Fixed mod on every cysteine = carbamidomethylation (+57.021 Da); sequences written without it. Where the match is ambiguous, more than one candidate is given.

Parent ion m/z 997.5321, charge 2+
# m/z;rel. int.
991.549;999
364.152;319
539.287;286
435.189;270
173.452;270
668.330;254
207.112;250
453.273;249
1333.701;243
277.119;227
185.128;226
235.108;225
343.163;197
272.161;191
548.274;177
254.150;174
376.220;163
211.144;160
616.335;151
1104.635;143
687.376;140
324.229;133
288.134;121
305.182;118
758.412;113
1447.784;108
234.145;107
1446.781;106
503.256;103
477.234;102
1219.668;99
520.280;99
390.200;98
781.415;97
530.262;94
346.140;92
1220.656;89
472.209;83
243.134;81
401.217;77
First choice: IASFEINDIPLIEYAASK, 0.99
Modified residues: none
Elemental formula: C92H144N20O29
Monoisotopic mass: 1993.0408 Da
Precursor mass error: +4.4 ppm
Intensity explained: 89%
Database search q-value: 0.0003
Protein match: Pseudaminic acid synthase (pseI, D5RFF8)
Neutral mass: 1993.050 Da
Stretches of unproven order: I1-A2, F4-E5, P10-L11, S17-K18
Peak identities:
- 185.128: b2+
- 207.112: SF-CO internal
- 211.144: IP internal
- 234.145: y2+
- 235.108: SF internal
- 243.134: EI internal
- 254.150: b3-H2O+
- 272.161: b3+
- 277.119: FE internal
- 305.182: y3+
- 324.229: IPL internal
- 343.163: IND internal
- 346.140: SFE-H2O internal
- 364.152: SFE internal
- 376.220: y4+
- 401.217: b4-H2O+
- 435.189: ASFE internal
- 453.273: PLIE internal
- 472.209: EIND internal
- 477.234: SFEI internal
- 520.280: a5+
- 530.262: b5-H2O+
- 539.287: y5+
- 548.274: b5+
- 616.335: PLIEY internal
- 668.330: y6+
- 687.376: PLIEYA internal
- 781.415: y7+
- 991.549: y9+
- 1104.635: y10+
- 1219.668: y11+
- 1333.701: y12+
- 1446.781: y13+
- 1447.784: y13+ iso1

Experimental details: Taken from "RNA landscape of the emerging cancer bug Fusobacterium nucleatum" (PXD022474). Sampled organism(s): Fusobacterium nucleatum subsp. nucleatum ATCC 23726. Recorded for this sample: strain: ATCC 23726. enzyme=trypsin. Instrument and fragmentation method: Orbitrap Fusion, HCD.